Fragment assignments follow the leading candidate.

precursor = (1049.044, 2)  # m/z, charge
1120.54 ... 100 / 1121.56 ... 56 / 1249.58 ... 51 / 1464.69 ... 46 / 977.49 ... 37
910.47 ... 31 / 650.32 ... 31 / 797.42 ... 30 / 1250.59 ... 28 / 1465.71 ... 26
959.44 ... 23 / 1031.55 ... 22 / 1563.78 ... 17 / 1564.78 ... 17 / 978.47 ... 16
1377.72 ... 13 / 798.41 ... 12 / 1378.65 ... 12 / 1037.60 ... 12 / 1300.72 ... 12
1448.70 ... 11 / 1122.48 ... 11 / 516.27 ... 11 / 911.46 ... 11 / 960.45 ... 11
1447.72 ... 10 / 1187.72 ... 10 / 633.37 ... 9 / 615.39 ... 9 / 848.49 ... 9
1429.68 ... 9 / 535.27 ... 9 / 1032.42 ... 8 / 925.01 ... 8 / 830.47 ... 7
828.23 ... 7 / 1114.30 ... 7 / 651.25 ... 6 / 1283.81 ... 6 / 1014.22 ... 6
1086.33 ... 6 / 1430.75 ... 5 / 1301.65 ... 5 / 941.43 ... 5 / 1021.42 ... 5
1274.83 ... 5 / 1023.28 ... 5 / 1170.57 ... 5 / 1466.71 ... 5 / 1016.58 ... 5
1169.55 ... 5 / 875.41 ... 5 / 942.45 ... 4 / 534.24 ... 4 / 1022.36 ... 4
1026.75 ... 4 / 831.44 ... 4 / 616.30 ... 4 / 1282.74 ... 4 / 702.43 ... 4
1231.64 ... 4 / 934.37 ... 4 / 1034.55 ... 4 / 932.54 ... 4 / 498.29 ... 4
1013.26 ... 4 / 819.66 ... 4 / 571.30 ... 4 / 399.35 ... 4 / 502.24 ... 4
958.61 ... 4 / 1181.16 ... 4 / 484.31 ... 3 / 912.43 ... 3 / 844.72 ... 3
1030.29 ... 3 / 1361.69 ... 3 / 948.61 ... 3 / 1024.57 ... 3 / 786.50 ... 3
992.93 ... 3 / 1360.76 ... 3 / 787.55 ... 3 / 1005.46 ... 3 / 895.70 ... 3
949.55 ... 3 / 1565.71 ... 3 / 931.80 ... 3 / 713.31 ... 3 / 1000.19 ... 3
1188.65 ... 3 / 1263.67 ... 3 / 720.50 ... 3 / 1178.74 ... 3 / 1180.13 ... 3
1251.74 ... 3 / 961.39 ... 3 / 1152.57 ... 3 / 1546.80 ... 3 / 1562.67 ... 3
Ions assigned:
m/z 535.27: y4
m/z 650.32: y5 +D
m/z 797.42: y6 +F
m/z 910.47: y7 +L
m/z 1120.54: y9 +PI
m/z 1249.58: y10 +E
m/z 1377.72: y11 +Q
m/z 1464.69: y12 +S
m/z 1563.78: y13 +V
m/z 875.41: y15++ +SV
m/z 534.24: b5
m/z 633.37: b6 +V
m/z 720.50: b7 +S
m/z 848.49: b8 +Q
m/z 977.49: b9 +E
m/z 1187.72: b11 +PI
m/z 1300.72: b12 +L
m/z 1231.64: y10-H2O
m/z 1360.76: y11-NH3
m/z 1546.80: y13-NH3
m/z 516.27: b5-H2O
m/z 615.39: b6-H2O
m/z 702.43: b7-H2O
m/z 830.47: b8-H2O
m/z 959.44: b9-H2O
m/z 1169.55: b11-H2O
m/z 1170.57: b11-NH3
m/z 1282.74: b12-H2O
m/z 1447.72: b13 or y12-NH3
m/z 616.30: b6-H2O M+1
m/z 651.25: y5 M+1
m/z 798.41: y6 M+1
m/z 911.46: y7 M+1
m/z 978.47: b9 M+1
m/z 1121.56: y9 M+1
m/z 1188.65: b11 M+1
m/z 1250.59: y10 M+1
m/z 1301.65: b12 M+1
m/z 1361.69: y11-NH3 M+1
m/z 1378.65: y11 M+1
m/z 1465.71: y12 M+1
m/z 1564.78: y13 M+1
Match: SFISVVSQEPILFDC(cam)SIR
Match confidence: probable, 90%
Modifications: carbamidomethylation on C15
Bonds covered: 10 of 17
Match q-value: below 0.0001
Precursor neutral mass: 2096.073 Da

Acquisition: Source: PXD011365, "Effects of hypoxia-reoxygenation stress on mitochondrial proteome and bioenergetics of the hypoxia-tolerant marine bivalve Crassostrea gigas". The biological source of the sample is Magallana gigas. Sample details: material: gill mitochondria; extract: phosphoprotein-enriched mitochondrial proteins. The proteins underwent trypsin digestion. MS2 resolution: low (0.5 m/z tolerance).